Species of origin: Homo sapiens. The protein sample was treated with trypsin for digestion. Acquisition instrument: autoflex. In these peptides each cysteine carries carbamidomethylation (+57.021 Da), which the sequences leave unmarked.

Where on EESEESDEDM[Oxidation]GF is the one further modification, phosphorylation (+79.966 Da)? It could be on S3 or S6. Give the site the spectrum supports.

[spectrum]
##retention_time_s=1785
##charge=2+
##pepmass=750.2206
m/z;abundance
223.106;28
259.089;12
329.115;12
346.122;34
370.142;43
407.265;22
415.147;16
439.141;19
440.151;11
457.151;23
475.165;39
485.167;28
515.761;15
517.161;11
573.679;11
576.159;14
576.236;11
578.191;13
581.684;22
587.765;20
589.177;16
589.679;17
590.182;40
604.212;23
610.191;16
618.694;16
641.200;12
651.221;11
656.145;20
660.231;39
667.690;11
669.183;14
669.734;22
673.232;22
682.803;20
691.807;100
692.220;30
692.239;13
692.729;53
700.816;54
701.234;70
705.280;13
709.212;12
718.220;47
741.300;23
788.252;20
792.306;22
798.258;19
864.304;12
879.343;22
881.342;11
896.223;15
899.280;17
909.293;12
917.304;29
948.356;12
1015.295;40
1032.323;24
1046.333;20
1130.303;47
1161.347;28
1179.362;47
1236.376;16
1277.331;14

S6 is the site: EESEES[Phospho]DEDM[Oxidation]GF. Take b3 at 346.122, b4 at 475.165 and b5 at 604.212: this evidence fits S6 and not S3.

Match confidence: secure
Ions assigned: 223.11 -> y2; 370.14 -> y3; 485.17 -> y4; 896.22 -> y7; 259.09 -> b2; 346.12 -> b3; 475.17 -> b4; 604.21 -> b5; 1015.30 -> b8; 1130.30 -> b9; 1277.33 -> b10; 798.26 -> y7-98; 457.15 -> b4-18; 673.23 -> b6-98; 788.25 -> b7-98; 917.30 -> b8-98; 1032.32 -> b9-98; 1179.36 -> b10-98; 1236.38 -> b11-98; 701.23 -> precursor-98(2+); 718.22 -> precursor-64(2+)